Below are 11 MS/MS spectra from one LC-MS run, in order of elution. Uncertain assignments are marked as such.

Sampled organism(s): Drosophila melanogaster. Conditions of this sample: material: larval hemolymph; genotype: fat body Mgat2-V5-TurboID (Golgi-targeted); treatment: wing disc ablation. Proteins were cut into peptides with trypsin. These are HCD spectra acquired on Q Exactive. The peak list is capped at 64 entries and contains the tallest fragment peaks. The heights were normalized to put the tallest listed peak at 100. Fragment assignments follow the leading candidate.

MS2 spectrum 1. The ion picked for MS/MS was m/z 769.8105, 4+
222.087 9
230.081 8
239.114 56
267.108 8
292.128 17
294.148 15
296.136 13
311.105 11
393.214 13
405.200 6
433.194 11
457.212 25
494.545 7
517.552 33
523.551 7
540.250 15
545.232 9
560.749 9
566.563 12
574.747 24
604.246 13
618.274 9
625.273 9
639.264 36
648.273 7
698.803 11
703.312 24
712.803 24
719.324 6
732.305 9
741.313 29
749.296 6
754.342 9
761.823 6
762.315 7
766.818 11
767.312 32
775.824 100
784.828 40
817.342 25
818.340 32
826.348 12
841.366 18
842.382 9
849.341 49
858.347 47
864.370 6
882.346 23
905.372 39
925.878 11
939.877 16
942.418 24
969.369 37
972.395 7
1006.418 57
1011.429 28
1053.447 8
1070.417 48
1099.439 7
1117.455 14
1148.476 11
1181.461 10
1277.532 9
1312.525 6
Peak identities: y4 = 604.25, y5 = 767.31, y7 = 969.37, y8 = 1070.42, b2 = 239.11, b3 = 296.14, b4 = 433.19, b6 = 618.27, b7 = 719.32, b9 = 1011.43, b10 = 1148.48, b10^2 = 574.75, b11 = 1277.53, b11^2 = 639.26, b12^2 = 712.80, b13^2 = 741.31, b13^3 = 494.55, b14^2 = 784.83, b14^3 = 523.55, b15^2 = 858.35, b16^2 = 939.88, b19^3 = 732.31, b8-H2O = 864.37, b14-H2O^2 = 775.82, b15-H2O^2 = 849.34, a4 = 405.20, internal-EH = 267.11, internal-YQ = 292.13, internal-M(+15.99)Y = 311.11
Possible identities:
1) THGHGQTYEHEFGSM(+15.99)YQTSDYMYM(+31.99)K: 55%
2) THGHGQTYEHEFGSM(+15.99)YQTSDYM(+31.99)YMK: 30%
These differ only in where the modification sits.

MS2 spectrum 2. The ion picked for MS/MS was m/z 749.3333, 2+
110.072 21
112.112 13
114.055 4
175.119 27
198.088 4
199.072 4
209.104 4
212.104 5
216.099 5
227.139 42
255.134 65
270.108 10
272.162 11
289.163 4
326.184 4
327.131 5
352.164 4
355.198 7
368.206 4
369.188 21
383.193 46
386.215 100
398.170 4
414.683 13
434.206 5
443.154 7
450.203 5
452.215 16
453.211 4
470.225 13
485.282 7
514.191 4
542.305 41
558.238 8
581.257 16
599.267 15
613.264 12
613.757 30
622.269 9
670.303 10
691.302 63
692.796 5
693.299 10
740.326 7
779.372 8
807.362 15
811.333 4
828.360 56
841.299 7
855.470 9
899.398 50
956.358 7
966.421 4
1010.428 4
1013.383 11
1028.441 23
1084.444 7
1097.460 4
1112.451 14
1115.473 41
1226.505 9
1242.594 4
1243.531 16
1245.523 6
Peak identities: y1 = 175.12, y2 = 289.16, y3 = 386.22, y4 = 485.28, y5 = 542.31, y6 = 691.30, y7 = 828.36, y7^2 = 414.68, y8 = 899.40, y8^2 = 450.20, y9 = 1028.44, y10 = 1115.47, y10^2 = 558.24, y11 = 1243.53, y11^2 = 622.27, b2 = 255.13, b3 = 383.19, b4 = 470.23, b5 = 599.27, b6 = 670.30, b7 = 807.36, b8 = 956.36, b9 = 1013.38, b10 = 1112.45, y3-H2O = 368.21, y3-NH3 = 369.19, y7-NH3 = 811.33, y9-H2O = 1010.43, y10-H2O = 1097.46, y11-NH3 = 1226.51, y11-H2O^2 = 613.26, y11-NH3^2 = 613.76, b4-H2O = 452.22, b5-H2O = 581.26, a1 = 112.11, a2 = 227.14, a3 = 355.20, a7 = 779.37, parent-H2O^2 = 740.33, internal-QS-H2O = 198.09, internal-AH = 209.10, internal-PN = 212.10, internal-QS = 216.10, internal-HC[+45.9877]GV = 443.15, imm H = 110.07
Possible identities:
1) [+26.0157]-LDQSEAHC[+45.9877]GVPNR: 40%
2) anything else: 60%

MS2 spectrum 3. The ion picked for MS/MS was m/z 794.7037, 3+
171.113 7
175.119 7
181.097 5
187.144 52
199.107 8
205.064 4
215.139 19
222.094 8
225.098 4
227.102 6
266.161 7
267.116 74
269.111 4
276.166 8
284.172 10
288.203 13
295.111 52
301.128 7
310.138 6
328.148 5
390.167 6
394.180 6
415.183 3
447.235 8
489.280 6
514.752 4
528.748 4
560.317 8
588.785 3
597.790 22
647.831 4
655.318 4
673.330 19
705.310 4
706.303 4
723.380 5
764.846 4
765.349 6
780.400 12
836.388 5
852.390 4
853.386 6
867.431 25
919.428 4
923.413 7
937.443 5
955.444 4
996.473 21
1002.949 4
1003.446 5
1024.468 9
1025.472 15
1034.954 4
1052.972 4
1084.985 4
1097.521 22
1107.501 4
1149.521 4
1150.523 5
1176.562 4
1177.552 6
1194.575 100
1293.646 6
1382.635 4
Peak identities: y2 = 284.17, y3 = 447.24, y5 = 673.33, y6 = 836.39, y7 = 937.44, y15^2 = 1034.95, b2 = 215.14, b7 = 919.43, b8^2 = 528.75, y2-H2O = 266.16, y5-H2O = 655.32, y9-CH4SO = 1149.52, y15-CH4SO^2 = 1002.95, b12-H2O^2 = 764.85, a2 = 187.14, b12-H2O^2 13C = 765.35, y15-CH4SO^2 13C = 1003.45, y9-CH4SO 13C = 1150.52
Possible identities:
1) TIVSHYW(+31.99)HLM(+15.99)ETYPEYHK: 70%
2) anything else: 30%

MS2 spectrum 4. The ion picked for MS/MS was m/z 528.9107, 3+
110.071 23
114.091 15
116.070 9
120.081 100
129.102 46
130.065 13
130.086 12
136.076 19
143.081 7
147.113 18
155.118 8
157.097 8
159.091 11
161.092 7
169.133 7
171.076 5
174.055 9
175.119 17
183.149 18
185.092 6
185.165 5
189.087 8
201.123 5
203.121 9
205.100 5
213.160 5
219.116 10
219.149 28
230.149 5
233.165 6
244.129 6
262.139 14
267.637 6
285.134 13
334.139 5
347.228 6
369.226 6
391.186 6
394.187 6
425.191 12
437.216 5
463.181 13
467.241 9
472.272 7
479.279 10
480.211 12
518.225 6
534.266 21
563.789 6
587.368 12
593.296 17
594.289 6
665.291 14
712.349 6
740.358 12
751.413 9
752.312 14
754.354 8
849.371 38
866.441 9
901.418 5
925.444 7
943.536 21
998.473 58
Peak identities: y1 = 147.11, y2 = 262.14, y3 = 480.21, y4 = 593.30, y5 = 740.36, y7 = 925.44, b3 = 394.19, y1-H2O = 129.10, y1-NH3 = 130.09, y2-H2O = 244.13, y3-NH3 = 463.18, b4-CH4SO = 467.24, a2 = 219.12, imm H = 110.07, imm F = 120.08, imm W = 159.09
Possible identities:
1) M(+15.99)VFHEGQFLW(+31.99)DK: 90%
Modifications: oxidation on M1 and dioxidation on W10
Chemical formula: C73H101N17O21S
Precursor mass error: +1.5 ppm
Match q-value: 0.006
Residues whose order the peaks leave open: M1-F3, H4-E5, G6-Q7

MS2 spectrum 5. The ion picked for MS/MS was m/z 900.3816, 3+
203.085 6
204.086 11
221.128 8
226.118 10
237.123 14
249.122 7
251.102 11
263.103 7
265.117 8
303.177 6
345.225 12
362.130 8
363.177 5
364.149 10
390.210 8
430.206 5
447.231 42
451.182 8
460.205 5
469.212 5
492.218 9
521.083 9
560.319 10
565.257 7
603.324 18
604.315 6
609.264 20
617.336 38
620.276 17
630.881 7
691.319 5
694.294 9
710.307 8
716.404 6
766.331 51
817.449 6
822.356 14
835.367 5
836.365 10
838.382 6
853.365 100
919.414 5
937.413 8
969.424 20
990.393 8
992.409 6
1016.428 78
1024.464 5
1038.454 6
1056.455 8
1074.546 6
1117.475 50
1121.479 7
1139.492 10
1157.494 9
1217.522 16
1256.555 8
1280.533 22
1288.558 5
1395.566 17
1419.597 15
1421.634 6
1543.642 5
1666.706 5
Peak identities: y3 = 303.18, y4 = 390.21, y5 = 447.23, y6 = 560.32, y7 = 617.34, y8 = 766.33, y9 = 853.37, y10 = 1016.43, y11 = 1117.48, y12 = 1280.53, y13 = 1395.57, b2 = 203.09, b5 = 565.26, b6 = 694.29, b7 = 822.36, b8 = 969.42, b9 = 1056.46, b10 = 1157.49, b12 = 1419.60, b12^2 = 710.31, y5-NH3 = 430.21, b9-H2O = 1038.45, b10-H2O = 1139.49, internal-TF-CO = 221.13, internal-PQ = 226.12, internal-YT-CO = 237.12, internal-TF = 249.12, internal-YS = 251.10, internal-FD = 263.10, internal-YT = 265.12, internal-PQH = 363.18, internal-TFD = 364.15, internal-STFD = 451.18, internal-PQHE = 492.22, internal-PQHEQ = 620.28
Possible identities:
1) MAPQHEQFSTFDYTYSC[+45.9877]GIGSGAR: 90%

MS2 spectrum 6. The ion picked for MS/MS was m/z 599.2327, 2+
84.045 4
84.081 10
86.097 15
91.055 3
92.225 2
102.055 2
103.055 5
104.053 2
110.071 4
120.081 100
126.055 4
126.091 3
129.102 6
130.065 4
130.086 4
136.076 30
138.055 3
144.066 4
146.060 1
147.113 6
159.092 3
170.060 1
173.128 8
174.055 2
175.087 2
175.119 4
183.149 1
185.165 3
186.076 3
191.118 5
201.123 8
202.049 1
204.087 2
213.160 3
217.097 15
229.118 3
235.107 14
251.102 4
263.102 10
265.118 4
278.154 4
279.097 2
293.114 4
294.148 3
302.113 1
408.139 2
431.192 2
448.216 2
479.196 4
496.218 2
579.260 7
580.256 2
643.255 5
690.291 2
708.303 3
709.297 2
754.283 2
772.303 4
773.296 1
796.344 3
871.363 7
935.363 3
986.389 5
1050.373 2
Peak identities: y1 = 147.11, y2 = 278.15, y3 = 496.22, y4 = 643.26, y5 = 772.30, y6 = 935.36, y7 = 1050.37, b2 = 263.10, y1-H2O = 129.10, y1-NH3 = 130.09, y3-NH3 = 479.20, y4-CH4SO = 579.26, y5-CH4SO = 708.30, y5-H2O = 754.28, y6-CH4SO = 871.36, y7-CH4SO = 986.39, a2 = 235.11, internal-DY-CO = 251.10, internal-YE-CO = 265.12, internal-DY = 279.10, internal-YE = 293.11, internal-DYE = 408.14, imm E-H2O = 84.05, imm K-NH3 = 84.08, imm E = 102.06, imm M = 104.05, imm F = 120.08, imm Y = 136.08, imm W = 159.09
Possible identities:
1) FDYEM(+15.99)W(+31.99)MK: 90%
Modifications: oxidation on M5 and dioxidation on W6
Chemical formula: C54H72N10O17S2
Precursor mass error: -0.8 ppm
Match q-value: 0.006
Residues whose order the peaks leave open: none

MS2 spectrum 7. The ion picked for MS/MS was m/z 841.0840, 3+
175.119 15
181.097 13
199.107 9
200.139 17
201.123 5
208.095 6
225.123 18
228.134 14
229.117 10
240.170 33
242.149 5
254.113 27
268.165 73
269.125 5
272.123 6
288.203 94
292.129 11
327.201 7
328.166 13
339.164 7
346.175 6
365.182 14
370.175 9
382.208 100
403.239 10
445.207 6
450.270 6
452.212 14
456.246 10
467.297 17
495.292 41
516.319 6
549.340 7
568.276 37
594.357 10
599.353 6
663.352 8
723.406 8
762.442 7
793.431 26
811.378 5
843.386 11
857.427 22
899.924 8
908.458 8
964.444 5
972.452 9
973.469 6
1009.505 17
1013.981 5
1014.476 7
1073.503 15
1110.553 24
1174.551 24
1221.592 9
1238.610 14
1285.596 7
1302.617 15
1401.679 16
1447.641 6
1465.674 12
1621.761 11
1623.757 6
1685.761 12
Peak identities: y1 = 175.12, y2 = 288.20, y4 = 516.32, y5 = 663.35, y7 = 857.43, y8 = 972.45, y9 = 1073.50, y10 = 1174.55, y11 = 1302.62, y12 = 1465.67, y14 = 1685.76, y14^2 = 843.39, y15^2 = 899.92, y16^2 = 964.44, y17^2 = 1013.98, b2 = 268.17, b3 = 382.21, b4 = 495.29, b5 = 594.36, b6 = 723.41, y5-CH4SO = 599.35, y7-CH4SO = 793.43, y8-CH4SO = 908.46, y9-CH4SO = 1009.51, y10-CH4SO = 1110.55, y11-CH4SO = 1238.61, y12-CH4SO = 1401.68, y14-CH4SO = 1621.76, y14-CH4SO^2 = 811.38, b3-NH3 = 365.18, a2 = 240.17, a4 = 467.30, internal-NI-CO = 200.14, internal-VE-CO = 201.12, internal-NI = 228.13, internal-VE = 229.12, internal-YQ = 292.13, internal-NIV = 327.20, internal-NIVE = 456.25, y17^2 13C = 1014.48
Possible identities:
1) (+26.02)-IQNIVELGYYQTTDGHM(+15.99)IDLR: 85%
2) anything else: 15%
Modifications: an acetaldehyde adduct on the N-terminus and oxidation on M17
Precursor mass error: -0.7 ppm
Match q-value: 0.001
Residues whose order the peaks leave open: I1-Q2, G8-Y9, G15-H16, I18-D19

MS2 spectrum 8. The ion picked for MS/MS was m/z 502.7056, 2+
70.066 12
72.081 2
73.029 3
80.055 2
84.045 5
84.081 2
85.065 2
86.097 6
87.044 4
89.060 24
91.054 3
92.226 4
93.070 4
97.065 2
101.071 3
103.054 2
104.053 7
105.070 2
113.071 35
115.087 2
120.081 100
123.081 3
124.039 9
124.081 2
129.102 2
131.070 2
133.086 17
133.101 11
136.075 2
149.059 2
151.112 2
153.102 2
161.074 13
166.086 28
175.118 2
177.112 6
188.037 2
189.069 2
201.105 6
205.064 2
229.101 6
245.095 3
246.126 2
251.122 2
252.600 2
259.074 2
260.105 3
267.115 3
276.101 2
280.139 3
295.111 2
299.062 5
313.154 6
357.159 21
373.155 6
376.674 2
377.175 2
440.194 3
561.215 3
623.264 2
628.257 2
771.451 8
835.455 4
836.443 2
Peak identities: y1 = 166.09, y2 = 313.15, b2 = 205.06, b5 = 561.22, b6-CH4SO = 628.26, internal-PMQ = 357.16, imm P = 70.07, imm Q-NH3 = 84.05, imm Q = 101.07, imm M = 104.05, imm F = 120.08
Possible identities:
1) GM(+15.99)PMQMFF: 30%
2) GMPM(+15.99)QMFF: 15%
3) anything else: 55%
These differ only in where the modification sits.

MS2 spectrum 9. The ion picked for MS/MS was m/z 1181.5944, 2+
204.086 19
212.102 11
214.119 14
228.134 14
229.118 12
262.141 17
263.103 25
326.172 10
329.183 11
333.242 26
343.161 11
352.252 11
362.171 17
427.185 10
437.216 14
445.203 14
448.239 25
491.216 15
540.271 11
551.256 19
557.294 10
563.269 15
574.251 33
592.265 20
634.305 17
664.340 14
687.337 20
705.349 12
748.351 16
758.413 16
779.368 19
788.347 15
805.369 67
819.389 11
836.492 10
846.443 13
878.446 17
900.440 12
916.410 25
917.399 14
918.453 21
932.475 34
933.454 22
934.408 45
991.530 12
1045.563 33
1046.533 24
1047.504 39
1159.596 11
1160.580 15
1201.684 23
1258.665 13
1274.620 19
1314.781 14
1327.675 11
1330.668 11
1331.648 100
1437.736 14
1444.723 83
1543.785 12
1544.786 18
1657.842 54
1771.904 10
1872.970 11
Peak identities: y2 = 262.14, y4 = 448.24, y5 = 563.27, y6 = 634.31, y7 = 748.35, y8 = 805.37, y9 = 934.41, y10 = 1047.50, y11 = 1160.58, y12 = 1274.62, y13 = 1331.65, y14 = 1444.72, y15 = 1543.79, y16 = 1657.84, b2 = 263.10, b3 = 362.17, b4 = 491.22, b5 = 592.27, b6 = 705.35, b7 = 819.39, b8 = 918.45, y8-NH3 = 788.35, y9-H2O = 916.41, y9-NH3 = 917.40, b5-H2O = 574.25, b6-H2O = 687.34, b8-H2O = 900.44, internal-NV = 214.12, internal-IN = 228.13, internal-VE = 229.12, internal-TIN = 329.18, y15 13C = 1544.79
Possible identities:
1) FDVETINVLGNIIQ(+0.98)GNADSVDK: 99%
Modifications: deamidation on Q14
Chemical formula: C102H164N26O38
Precursor mass error: +1.8 ppm
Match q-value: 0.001
Residues whose order the peaks leave open: F1-D2, S19-V20, D21-K22

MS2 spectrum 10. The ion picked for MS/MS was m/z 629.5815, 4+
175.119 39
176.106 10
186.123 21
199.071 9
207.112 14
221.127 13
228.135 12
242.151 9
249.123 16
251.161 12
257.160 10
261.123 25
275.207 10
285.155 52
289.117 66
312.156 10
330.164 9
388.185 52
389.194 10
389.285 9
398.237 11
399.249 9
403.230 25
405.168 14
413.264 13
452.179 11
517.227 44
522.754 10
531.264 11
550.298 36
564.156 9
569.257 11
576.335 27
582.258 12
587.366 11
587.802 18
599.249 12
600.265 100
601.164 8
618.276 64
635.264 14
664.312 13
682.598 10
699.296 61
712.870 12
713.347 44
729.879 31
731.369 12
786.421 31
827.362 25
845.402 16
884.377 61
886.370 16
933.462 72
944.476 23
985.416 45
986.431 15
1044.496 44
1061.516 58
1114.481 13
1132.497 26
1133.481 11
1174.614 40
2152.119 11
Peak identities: y2 = 275.21, y5 = 576.34, y9 = 933.46, y10 = 1061.52, y10^2 = 531.26, y11 = 1174.61, y11^2 = 587.80, y14^2 = 729.88, y15^2 = 786.42, b2 = 289.12, b3 = 388.19, b4 = 517.23, b5 = 618.28, b7 = 845.40, b8 = 944.48, y10-NH3 = 1044.50, y10-NH3^2 = 522.75, b5-H2O = 600.27, b6-H2O = 713.35, a2 = 261.12, internal-IN = 228.14, internal-IQ = 242.15, internal-LGN = 285.16, internal-VET-H2O = 312.16, internal-VET = 330.16, internal-LGNI = 398.24
Possible identities:
1) (+26.02)-FDVETINVLGNIIQGNADSVDKK: 85%
2) anything else: 15%
Modifications: an acetaldehyde adduct on the N-terminus
Precursor mass error: +0.1 ppm
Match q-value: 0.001
Residues whose order the peaks leave open: F1-D2, I6-N7, G10-I12, G15-D18, S19-D21

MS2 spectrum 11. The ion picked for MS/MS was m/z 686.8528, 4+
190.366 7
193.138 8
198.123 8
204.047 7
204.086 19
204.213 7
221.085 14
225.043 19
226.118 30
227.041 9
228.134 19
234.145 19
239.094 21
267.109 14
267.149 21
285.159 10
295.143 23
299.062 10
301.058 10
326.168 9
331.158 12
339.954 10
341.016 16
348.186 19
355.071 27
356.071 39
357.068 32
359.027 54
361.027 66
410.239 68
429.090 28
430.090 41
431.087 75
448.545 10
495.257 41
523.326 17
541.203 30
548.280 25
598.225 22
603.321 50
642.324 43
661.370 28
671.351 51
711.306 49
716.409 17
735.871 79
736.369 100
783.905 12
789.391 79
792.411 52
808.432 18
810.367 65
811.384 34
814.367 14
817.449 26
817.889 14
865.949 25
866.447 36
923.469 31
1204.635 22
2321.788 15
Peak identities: y2 = 234.15, y3 = 348.19, y4 = 495.26, y5 = 642.32, y6 = 789.39, b4 = 541.20, b5 = 598.23, b6 = 711.31, b8 = 923.47, b11 = 1204.64, b12^2 = 671.35, b13^2 = 735.87, b14^2 = 792.41, b15^2 = 865.95, y3-NH3 = 331.16, internal-PAIHE = 548.28, internal-PAIHEI = 661.37, b13^2 13C = 736.37, b15^2 13C = 866.45
Possible identities:
1) (+26.02)-DDFHGLVLPAIHEIFPQFFFNSK: 60%
2) anything else: 40%